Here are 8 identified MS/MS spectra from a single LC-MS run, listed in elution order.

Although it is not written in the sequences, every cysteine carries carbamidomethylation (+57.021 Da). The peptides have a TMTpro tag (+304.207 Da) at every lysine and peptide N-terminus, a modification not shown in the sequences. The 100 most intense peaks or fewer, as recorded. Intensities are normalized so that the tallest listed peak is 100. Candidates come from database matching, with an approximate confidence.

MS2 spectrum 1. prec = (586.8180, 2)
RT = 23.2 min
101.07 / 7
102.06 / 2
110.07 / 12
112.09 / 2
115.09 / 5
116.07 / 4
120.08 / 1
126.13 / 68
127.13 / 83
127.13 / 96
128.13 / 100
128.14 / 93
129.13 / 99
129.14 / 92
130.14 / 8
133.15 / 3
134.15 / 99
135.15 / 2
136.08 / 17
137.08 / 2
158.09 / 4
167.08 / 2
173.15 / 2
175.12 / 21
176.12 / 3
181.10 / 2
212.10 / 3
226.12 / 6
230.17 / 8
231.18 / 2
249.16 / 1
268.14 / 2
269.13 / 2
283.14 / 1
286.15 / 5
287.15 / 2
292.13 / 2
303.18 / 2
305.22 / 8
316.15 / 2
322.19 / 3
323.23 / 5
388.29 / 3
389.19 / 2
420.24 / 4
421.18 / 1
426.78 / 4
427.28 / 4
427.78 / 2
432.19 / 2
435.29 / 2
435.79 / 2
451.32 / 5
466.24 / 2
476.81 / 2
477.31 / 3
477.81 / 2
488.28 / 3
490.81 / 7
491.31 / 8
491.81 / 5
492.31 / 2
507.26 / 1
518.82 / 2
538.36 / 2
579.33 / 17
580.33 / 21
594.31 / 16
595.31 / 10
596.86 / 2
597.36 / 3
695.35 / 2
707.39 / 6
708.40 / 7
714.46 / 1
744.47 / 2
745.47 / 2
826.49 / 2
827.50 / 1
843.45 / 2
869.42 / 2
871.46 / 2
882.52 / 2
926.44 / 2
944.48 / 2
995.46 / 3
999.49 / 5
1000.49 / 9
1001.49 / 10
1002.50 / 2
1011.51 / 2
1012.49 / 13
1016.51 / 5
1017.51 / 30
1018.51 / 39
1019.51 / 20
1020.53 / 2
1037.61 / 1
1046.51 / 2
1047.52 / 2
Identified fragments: {"101.07": "imm(Q)", "112.09": "imm(R-17)", "126.13": "tag reporter", "127.13": "tag reporter", "127.13": "tag reporter", "128.13": "tag reporter", "128.14": "tag reporter", "129.13": "tag reporter", "129.14": "tag reporter", "130.14": "tag reporter", "133.15": "tag reporter", "134.15": "tag reporter", "135.15": "tag reporter", "136.08": "imm(Y)", "137.08": "imm(Y) isotope", "158.09": "y1-17", "175.12": "y1", "176.12": "y1 isotope", "286.15": "y2-17", "287.15": "y2-17 isotope", "303.18": "y2", "305.22": "intact tag", "316.15": "SDL internal", "466.24": "y3", "579.33": "y4", "594.31": "b3", "595.31": "b3 isotope", "707.39": "b4"}
Assignment: SSDLYQR
Estimated confidence: 0.95
Alternative assignments: nothing close
Error: +4.8 ppm | Cleavages seen: 4 of 6 | Protein match: Syntaxin-binding protein 5-like (Stxbp5l, Q5DQR4) | Taxon: Mus musculus

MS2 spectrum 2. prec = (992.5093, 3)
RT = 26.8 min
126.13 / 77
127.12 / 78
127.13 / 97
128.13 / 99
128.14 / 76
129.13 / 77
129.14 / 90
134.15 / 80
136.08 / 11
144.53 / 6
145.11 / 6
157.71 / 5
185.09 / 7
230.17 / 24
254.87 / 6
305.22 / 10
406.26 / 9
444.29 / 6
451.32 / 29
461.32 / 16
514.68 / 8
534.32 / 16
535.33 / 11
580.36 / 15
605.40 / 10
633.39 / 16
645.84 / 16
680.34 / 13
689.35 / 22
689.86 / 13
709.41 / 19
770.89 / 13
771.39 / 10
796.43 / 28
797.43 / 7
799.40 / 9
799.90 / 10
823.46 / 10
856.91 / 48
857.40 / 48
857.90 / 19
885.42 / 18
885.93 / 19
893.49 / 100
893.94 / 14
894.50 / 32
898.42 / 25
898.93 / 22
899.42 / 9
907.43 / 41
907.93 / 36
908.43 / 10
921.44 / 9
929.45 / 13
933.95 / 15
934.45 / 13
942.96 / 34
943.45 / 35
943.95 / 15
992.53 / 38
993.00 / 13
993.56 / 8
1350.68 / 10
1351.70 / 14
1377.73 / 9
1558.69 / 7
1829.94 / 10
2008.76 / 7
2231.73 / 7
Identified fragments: {"126.13": "tag reporter", "127.12": "tag reporter", "127.13": "tag reporter", "128.13": "tag reporter", "128.14": "tag reporter", "129.13": "tag reporter", "129.14": "tag reporter", "134.15": "tag reporter", "136.08": "imm(Y)", "185.09": "PS internal", "305.22": "intact tag", "451.32": "y1", "461.32": "b1", "580.36": "y2", "645.84": "b10^2+", "680.34": "b11-18^2+", "689.35": "b11^2+", "689.86": "b11^2+ isotope", "709.41": "y3", "770.89": "b12^2+", "771.39": "b12^2+ isotope", "796.43": "y4", "797.43": "y4 isotope", "799.40": "b13^2+", "799.90": "b13^2+ isotope", "856.91": "b14^2+", "893.49": "y5", "894.50": "y5 isotope", "898.42": "b15-18^2+", "907.43": "b15^2+", "907.93": "b15^2+ isotope", "908.43": "b15^2+ 2nd isotope", "933.95": "b16-18^2+", "934.45": "b16-18^2+ isotope", "942.96": "b16^2+"}
Assignment: RPGASQAGCTSYGDTAVVPSEEK
Estimated confidence: 0.99
Alternative assignments: nothing close
Error: +3.7 ppm | Cleavages seen: 13 of 22 | Protein match: Rho GTPase-activating protein 32 (Arhgap32, Q811P8) | Taxon: Mus musculus

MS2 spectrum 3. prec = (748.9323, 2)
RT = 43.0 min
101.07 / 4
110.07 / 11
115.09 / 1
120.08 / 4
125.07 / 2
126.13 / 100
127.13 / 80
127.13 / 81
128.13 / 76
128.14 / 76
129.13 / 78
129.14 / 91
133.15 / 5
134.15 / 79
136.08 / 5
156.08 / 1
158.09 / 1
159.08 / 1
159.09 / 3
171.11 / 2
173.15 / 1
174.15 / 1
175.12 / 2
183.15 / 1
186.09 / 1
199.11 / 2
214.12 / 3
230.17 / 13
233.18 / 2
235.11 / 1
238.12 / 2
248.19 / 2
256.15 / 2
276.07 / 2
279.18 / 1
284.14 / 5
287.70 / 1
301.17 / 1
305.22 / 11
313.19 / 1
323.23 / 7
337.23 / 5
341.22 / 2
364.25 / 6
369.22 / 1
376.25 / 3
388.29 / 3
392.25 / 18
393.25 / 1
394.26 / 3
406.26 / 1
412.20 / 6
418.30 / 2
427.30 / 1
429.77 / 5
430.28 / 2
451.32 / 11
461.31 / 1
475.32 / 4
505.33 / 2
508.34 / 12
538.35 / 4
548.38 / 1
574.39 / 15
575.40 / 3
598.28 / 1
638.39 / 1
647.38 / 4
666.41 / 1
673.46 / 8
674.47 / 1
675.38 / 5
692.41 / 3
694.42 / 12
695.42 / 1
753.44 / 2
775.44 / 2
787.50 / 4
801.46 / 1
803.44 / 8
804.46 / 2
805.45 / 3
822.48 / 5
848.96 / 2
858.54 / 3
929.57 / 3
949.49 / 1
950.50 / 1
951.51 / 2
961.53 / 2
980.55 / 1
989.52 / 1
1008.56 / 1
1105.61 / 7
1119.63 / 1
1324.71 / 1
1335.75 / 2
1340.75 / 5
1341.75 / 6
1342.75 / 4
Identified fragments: {"101.07": "imm(Q)", "126.13": "tag reporter", "127.13": "tag reporter", "127.13": "tag reporter", "128.13": "tag reporter", "128.14": "tag reporter", "129.13": "tag reporter", "129.14": "tag reporter", "133.15": "tag reporter", "134.15": "tag reporter", "159.09": "imm(W)", "305.22": "intact tag", "364.25": "a1", "392.25": "b1", "393.25": "b1 isotope", "412.20": "PWQ internal", "451.32": "y1", "461.31": "a2", "508.34": "y2", "598.28": "PWQW internal", "647.38": "a3", "675.38": "b3", "694.42": "y3", "695.42": "y3 isotope", "775.44": "a4", "803.44": "b4", "805.45": "y4-17", "822.48": "y4", "989.52": "b5", "1008.56": "y5", "1105.61": "y6"}
Assignment: SPWQWGK
Estimated confidence: 0.99
Alternative assignments: nothing close
Error: +4.5 ppm | Cleavages seen: 6 of 6 | Protein match: ADP-ribosylhydrolase ARH1 (Adprh, P54923) | Taxon: Mus musculus
Looks chimeric with: AVVVNAAQLASYSQSK [z=3] - b2 475.32, y2 538.35, b3 574.39, y3 666.41, b4 673.46, y4 753.44, b5 787.50, b6 858.54

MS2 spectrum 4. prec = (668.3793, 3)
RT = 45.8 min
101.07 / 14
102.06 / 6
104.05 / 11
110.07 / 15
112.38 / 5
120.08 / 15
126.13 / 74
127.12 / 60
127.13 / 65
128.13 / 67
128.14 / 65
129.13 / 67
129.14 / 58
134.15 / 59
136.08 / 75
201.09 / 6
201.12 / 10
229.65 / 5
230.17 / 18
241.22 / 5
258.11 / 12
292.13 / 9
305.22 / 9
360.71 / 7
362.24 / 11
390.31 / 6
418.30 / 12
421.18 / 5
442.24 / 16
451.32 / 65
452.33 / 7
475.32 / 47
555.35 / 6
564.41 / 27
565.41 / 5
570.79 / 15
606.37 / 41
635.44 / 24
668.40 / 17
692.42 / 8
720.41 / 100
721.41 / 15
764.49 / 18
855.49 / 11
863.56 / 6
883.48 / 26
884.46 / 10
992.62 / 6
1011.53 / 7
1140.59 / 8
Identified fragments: {"101.07": "imm(Q)", "102.06": "imm(E)", "104.05": "imm(M)", "126.13": "tag reporter", "127.12": "tag reporter", "127.13": "tag reporter", "128.13": "tag reporter", "128.14": "tag reporter", "129.13": "tag reporter", "129.14": "tag reporter", "134.15": "tag reporter", "136.08": "imm(Y)", "201.09": "EA internal", "258.11": "QE internal", "292.13": "YQ internal", "305.22": "intact tag", "362.24": "b1", "421.18": "YQE internal", "451.32": "y1", "452.33": "y1 isotope", "475.32": "b2", "564.41": "y2", "565.41": "y2 isotope", "606.37": "b3", "635.44": "y3", "692.42": "a4", "720.41": "b4", "721.41": "b4 isotope", "764.49": "y4", "863.56": "y5", "883.48": "b5", "992.62": "y6", "1011.53": "b6", "1140.59": "b7"}
Assignment: GIMNYQEVEALK
Estimated confidence: 0.99
Alternative assignments: nothing close
Error: +5.3 ppm | Cleavages seen: 11 of 11 | Protein match: Interleukin-1 receptor accessory protein-like 1 (Il1rapl1, P59823) | Taxon: Mus musculus

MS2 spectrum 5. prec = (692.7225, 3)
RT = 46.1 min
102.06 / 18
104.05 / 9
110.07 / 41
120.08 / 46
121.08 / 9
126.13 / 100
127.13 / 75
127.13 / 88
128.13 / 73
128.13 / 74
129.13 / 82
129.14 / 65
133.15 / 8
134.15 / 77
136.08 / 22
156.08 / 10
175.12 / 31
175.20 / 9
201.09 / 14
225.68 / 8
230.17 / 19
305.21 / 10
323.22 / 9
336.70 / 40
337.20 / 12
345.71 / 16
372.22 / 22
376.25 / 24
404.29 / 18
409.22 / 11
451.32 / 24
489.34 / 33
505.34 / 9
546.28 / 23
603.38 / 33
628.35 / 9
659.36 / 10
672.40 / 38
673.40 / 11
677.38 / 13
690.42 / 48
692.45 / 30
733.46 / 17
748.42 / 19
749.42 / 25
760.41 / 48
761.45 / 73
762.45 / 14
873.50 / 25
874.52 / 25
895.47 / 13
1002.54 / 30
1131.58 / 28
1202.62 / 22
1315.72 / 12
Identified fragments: {"102.06": "imm(E)", "110.07": "imm(H)", "126.13": "tag reporter", "127.13": "tag reporter", "127.13": "tag reporter", "128.13": "tag reporter", "128.13": "tag reporter", "129.13": "tag reporter", "129.14": "tag reporter", "133.15": "tag reporter", "134.15": "tag reporter", "136.08": "imm(Y)", "175.12": "y1", "201.09": "AE internal", "305.21": "intact tag", "376.25": "b1", "409.22": "y3", "489.34": "b2", "546.28": "y4", "603.38": "b3", "659.36": "y5", "672.40": "b4-18", "673.40": "b4-18 isotope", "690.42": "b4", "733.46": "a5", "760.41": "y6", "761.45": "b5", "762.45": "b5 isotope", "873.50": "y7", "1002.54": "y8", "1131.58": "y9", "1202.62": "y10", "1315.72": "y11"}
Assignment: ALNSALAEEITLHYAR
Estimated confidence: 0.99
Alternative assignments: nothing close
Error: +5.8 ppm | Cleavages seen: 14 of 15 | Protein match: Protein phosphatase 1 regulatory subunit 3F (Ppp1r3f, Q9JIG4) | Taxon: Mus musculus

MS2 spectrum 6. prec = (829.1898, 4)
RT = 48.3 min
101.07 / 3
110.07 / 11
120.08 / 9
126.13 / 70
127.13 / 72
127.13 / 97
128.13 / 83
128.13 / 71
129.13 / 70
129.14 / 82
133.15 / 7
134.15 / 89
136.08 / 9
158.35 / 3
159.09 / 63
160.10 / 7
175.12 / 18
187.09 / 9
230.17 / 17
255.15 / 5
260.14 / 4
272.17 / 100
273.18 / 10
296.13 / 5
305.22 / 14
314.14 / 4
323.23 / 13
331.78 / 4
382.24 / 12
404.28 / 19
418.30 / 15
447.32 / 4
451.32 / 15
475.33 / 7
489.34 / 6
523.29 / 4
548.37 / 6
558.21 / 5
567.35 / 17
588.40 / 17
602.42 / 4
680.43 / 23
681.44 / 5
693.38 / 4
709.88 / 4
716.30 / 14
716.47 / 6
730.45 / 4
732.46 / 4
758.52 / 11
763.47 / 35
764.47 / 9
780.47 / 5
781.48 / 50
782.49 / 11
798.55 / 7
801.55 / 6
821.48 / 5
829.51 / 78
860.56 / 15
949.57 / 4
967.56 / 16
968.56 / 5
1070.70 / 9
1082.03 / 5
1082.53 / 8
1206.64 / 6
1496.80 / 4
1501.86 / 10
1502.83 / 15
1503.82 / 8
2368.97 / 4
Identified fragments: {"101.07": "imm(Q)", "126.13": "tag reporter", "127.13": "tag reporter", "127.13": "tag reporter", "128.13": "tag reporter", "128.13": "tag reporter", "129.13": "tag reporter", "129.14": "tag reporter", "133.15": "tag reporter", "134.15": "tag reporter", "136.08": "imm(Y)", "159.09": "imm(W)", "160.10": "imm(W) isotope", "175.12": "y1", "255.15": "y2-17", "272.17": "y2", "273.18": "y2 isotope", "296.13": "PSE-18 internal", "305.22": "intact tag", "314.14": "PSE internal", "404.28": "b1", "567.35": "b2", "680.43": "b3", "681.44": "b3 isotope", "763.47": "b4-18", "764.47": "b4-18 isotope", "781.48": "b4", "782.49": "b4 isotope", "967.56": "b5", "968.56": "b5 isotope", "1082.03": "y16^2+", "1082.53": "y16^2+ isotope"}
Assignment: VYLTWLAPSEEDQATQETQKDPR
Estimated confidence: 0.90
Alternative assignments: nothing close
Error: +5.4 ppm | Cleavages seen: 8 of 22 | Protein match: Beta-1,3-glucosyltransferase (B3glct, Q8BHT6) | Taxon: Mus musculus

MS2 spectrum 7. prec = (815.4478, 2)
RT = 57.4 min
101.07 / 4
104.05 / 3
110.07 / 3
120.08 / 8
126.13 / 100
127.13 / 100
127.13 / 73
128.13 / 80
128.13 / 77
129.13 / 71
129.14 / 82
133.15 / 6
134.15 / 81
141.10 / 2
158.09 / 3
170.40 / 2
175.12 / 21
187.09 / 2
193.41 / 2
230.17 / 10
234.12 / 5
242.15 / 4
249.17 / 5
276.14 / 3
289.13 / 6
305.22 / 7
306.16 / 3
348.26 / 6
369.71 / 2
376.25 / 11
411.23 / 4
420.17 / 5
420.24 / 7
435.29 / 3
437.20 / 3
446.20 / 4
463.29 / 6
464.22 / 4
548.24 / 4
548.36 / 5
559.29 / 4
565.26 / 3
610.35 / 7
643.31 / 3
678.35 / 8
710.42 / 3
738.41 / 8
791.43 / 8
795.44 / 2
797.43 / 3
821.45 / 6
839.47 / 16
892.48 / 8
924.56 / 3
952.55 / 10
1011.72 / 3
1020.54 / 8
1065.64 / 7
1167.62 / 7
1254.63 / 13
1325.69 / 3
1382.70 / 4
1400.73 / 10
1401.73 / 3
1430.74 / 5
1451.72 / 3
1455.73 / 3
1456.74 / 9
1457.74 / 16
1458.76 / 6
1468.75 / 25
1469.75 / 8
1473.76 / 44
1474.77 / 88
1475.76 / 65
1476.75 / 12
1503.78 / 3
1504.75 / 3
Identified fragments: {"101.07": "imm(Q)", "104.05": "imm(M)", "120.08": "imm(F)", "126.13": "tag reporter", "127.13": "tag reporter", "127.13": "tag reporter", "128.13": "tag reporter", "128.13": "tag reporter", "129.13": "tag reporter", "129.14": "tag reporter", "133.15": "tag reporter", "134.15": "tag reporter", "158.09": "y1-17", "175.12": "y1", "289.13": "y2-17", "305.22": "intact tag", "306.16": "y2", "348.26": "a1", "376.25": "b1", "420.17": "y3-17", "435.29": "a2", "437.20": "y3", "463.29": "b2", "464.22": "SFQT internal", "548.24": "y4-17", "565.26": "y4", "610.35": "b3", "678.35": "y5", "710.42": "a4", "738.41": "b4", "791.43": "y6", "821.45": "b5-18", "839.47": "b5", "892.48": "y7", "924.56": "a6", "952.55": "b6", "1020.54": "y8", "1065.64": "b7", "1167.62": "y9", "1254.63": "y10"}
Assignment: ASFQTLIQMMR
Estimated confidence: 0.99
Alternative assignments: nothing close
Error: +6.6 ppm | Cleavages seen: 10 of 10 | Protein match: Inositol 1,4,5-trisphosphate-gated calcium channel ITPR1 (Itpr1, P11881) | Taxon: Mus musculus

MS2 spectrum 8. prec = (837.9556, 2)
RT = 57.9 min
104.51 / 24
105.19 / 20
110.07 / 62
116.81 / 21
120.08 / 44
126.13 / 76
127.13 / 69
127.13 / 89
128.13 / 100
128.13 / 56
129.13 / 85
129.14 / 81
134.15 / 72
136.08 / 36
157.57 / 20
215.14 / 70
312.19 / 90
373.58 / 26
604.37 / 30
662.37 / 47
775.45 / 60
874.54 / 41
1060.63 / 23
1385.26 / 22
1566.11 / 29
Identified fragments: {"126.13": "tag reporter", "127.13": "tag reporter", "127.13": "tag reporter", "128.13": "tag reporter", "128.13": "tag reporter", "129.13": "tag reporter", "129.14": "tag reporter", "134.15": "tag reporter", "215.14": "y2", "312.19": "y3", "662.37": "b3", "775.45": "b4"}
Assignment: DLEIVLCSEPPV
Estimated confidence: 0.90
Alternative assignments: nothing close
Error: +5.7 ppm | Cleavages seen: 4 of 11 | Protein match: Calretinin (Calb2, Q08331) | Taxon: Mus musculus

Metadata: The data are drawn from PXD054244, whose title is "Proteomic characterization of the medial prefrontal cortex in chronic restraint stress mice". The analysed material came from Mus musculus. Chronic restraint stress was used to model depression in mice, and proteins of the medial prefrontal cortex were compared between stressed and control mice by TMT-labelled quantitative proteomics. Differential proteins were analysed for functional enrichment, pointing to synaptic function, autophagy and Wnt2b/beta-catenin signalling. Sample conditions: material: medial prefrontal cortex. For digestion, trypsin was used. Instrument for these spectra: Orbitrap Fusion Lumos.